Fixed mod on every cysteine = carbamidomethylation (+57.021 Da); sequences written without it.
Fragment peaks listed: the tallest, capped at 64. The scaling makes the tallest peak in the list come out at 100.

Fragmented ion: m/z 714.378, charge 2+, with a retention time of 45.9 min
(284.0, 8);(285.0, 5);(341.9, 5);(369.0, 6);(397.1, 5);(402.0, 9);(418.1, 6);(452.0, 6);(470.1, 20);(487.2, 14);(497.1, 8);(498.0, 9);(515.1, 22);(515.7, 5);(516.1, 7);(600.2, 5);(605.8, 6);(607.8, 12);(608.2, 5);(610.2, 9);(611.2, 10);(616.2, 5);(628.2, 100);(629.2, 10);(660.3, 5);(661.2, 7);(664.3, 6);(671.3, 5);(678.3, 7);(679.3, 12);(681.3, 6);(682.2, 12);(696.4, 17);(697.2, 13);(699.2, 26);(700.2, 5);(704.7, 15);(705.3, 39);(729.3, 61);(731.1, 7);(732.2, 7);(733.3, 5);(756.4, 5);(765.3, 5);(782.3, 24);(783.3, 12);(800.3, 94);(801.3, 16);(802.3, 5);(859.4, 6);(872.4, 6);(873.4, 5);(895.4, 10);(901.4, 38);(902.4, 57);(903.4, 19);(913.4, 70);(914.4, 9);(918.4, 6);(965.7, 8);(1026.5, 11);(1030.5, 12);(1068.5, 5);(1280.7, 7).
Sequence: ASNEIIATPIENR
P(correct): 99%
PTMs: none | Chemical formula: C60H102N18O22 | Monoisotopic mass: 1426.7416 Da | Intensity explained: 60% | Backbone bonds with an ion: 6 of 12 | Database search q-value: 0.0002 | Precursor neutral mass: 1426.741 Da | Stretches of unproven order: S2-E4, T8-I10, E11-R13
Peak assignments: 418.1: y3+, 729.3: y6+, 800.3: y7+, 913.4: y8+, 1026.5: y9+, 679.3: y12++, 402.0: b4+, 515.1: b5+, 699.2: b7+, 895.4: y8-H2O+, 497.1: b5-H2O+, 498.0: b5-NH3+, 610.2: b6-H2O+, 681.3: b7-H2O+, 682.2: b7-NH3+, 487.2: a5+, 600.2: a6+, 671.3: a7+, 611.2: b6-NH3+ or y5-NH3+, 628.2: y5+ or b6+, 782.3: b8-H2O+ or y7-H2O+, 705.3: precursor-H2O++, 700.2: b7+ iso1, 801.3: y7+ iso1, 914.4: y8+ iso1

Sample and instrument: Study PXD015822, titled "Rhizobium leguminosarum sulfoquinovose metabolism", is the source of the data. The sample originates from Rhizobium cf. leguminosarum. Sample conditions: material: whole cell lysate; treatment: sulfoquinovose. The peptides result from digestion with trypsin. Fragmentation by CID; spectra measured on LTQ Orbitrap Elite. Fragments were measured at unit resolution, so match them within 0.5 m/z.